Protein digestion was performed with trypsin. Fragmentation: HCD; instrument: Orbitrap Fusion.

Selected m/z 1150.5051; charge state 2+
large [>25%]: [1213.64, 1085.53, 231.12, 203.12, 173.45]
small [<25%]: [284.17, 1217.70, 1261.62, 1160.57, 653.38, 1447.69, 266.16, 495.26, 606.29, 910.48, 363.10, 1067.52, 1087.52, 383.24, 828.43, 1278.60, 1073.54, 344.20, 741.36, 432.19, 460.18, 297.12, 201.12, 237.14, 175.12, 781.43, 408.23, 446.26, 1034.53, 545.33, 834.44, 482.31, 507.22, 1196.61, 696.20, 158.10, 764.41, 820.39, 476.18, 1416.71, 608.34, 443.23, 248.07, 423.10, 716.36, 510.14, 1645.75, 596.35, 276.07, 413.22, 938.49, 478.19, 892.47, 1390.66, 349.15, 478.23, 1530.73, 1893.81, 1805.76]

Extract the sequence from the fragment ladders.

Precursor record: m/z 1150.5051 | charge 2+ | neutral mass 2298.996 Da.

y fragments, read from the C-terminus, starting with one water and one proton (19.018):
y2 284.17: +265.15 = a gap that may be H + K (this step gives no order)
y3 383.24: +99.07 = V
y4 482.31: +99.07 = V
y5 596.35: +114.04 = N
y6 653.38: +57.03 = G
y7 781.43: +128.05 = Q
y8 910.48: +129.05 = E
y9 1073.54: +163.06 = Y
y10 1160.57: +87.03 = S
y11 1261.62: +101.05 = T
y12 1390.66: +129.04 = E
y13 1447.69: +57.03 = G
From the last y ion to the whole peptide (MH+): 852.31 = a gap, not read here

Start at 1.007 (a proton) and follow the b series from the N-terminus:
b2 231.12: +230.11 = a gap that may be M + V (this step gives no order)
b3 344.20: +113.08 = L/I

The complement of y 1447.69 lies 509.12 from b 344.20: a gap, not read here

What the steps support is {230.11}L{509.12}GETSYEQGNVV{265.15}; they leave the rest open. Mass does not tell L from I, so L stands for either.

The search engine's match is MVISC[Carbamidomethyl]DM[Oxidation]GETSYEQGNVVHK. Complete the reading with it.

230.11: MV, 230.109 by calculation
509.12: SC[Carbamidomethyl]DM[Oxidation], 509.125 by calculation
265.15: HK, 265.154 by calculation
The peptide's calculated mass is 2298.992 Da.

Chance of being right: 99%
Explained peaks: b2 (231.12), a2 (203.12), y2 (284.17), y11 (1261.62), y10 (1160.57), y6 (653.38), y13 (1447.69), y2-H2O (266.16), y8 (910.48), internal SC[Carbamidomethyl]D (363.10), y3 (383.24), y9 (1073.54), b3 (344.20), y7 (781.43), y4 (482.31), y7-NH3 (764.41), internal ISC[Carbamidomethyl]D (476.18), internal C[Carbamidomethyl]DM[Oxidation] (423.10), internal SC[Carbamidomethyl]DM[Oxidation] (510.14), y15-CH4SO (1645.75), y5 (596.35), b4-H2O (413.22), internal YEQG (478.19), y8-H2O (892.47), y12 (1390.66), y14-CH4SO (1530.73)